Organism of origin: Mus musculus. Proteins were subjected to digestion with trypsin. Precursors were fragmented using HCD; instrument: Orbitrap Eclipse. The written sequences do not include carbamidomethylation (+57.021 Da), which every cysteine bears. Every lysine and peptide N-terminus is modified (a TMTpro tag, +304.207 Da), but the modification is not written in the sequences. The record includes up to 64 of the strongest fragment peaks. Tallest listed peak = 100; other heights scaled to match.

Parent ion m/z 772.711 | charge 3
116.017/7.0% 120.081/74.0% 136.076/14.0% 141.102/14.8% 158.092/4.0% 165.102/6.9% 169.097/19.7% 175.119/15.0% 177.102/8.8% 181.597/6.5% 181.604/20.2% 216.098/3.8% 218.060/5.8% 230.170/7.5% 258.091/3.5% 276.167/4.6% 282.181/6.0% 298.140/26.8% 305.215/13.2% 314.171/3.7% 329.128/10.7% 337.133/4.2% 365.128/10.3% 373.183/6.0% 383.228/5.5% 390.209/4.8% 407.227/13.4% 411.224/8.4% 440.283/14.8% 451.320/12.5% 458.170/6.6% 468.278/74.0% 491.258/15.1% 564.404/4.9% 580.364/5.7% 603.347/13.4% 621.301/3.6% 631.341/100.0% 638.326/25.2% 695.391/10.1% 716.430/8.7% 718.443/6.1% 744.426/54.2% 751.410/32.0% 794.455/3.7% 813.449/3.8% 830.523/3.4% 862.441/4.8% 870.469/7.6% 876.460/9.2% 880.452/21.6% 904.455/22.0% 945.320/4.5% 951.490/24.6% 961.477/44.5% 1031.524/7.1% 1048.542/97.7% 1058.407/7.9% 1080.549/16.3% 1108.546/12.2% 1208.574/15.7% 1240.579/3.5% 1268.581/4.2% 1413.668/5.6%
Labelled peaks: y1 +R = 175.12; y2 +T = 276.17; y3 +N = 390.21; y4 +T = 491.26; y5 +F = 638.33; y6 +L = 751.41; y7 +E = 880.45; y8 +A = 951.49; y9 +P = 1048.54; y10 +C = 1208.57; b1 +Y = 468.28; b2 +Y = 631.34; b3 +L = 744.43; b4 +C = 904.46; b5 +G = 961.48; b6 +F = 1108.55; b7 +C = 1268.58; y1-NH3 = 158.09; y3-NH3 = 373.18; y5-NH3 = 621.30; y7-H2O = 862.44; y9-NH3 = 1031.52; a1 = 440.28; a2 = 603.35; a3 = 716.43; a4 = 876.46; a6 = 1080.55; a7 = 1240.58; internal-PA-CO = 141.10; internal-PA = 169.10; internal-TN = 216.10; internal-CG = 218.06; internal-CP = 258.09; internal-PAE = 298.14; internal-AEL = 314.17; internal-CPA = 329.13; internal-CGF = 365.13; internal-PAEL = 411.22; internal-CPAE = 458.17; imm. F = 120.08; imm. Y = 136.08; whole tag = 305.22
Peptide call: YYLCGFCPAELFTNTR, probability 0.99
PTMs: only the fixed ones; Theoretical neutral mass: 2315.1040 Da; Intensity explained: 84%; Cleavages seen: 15 of 15; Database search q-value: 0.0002; Species: Mus musculus; Order taken from the database: none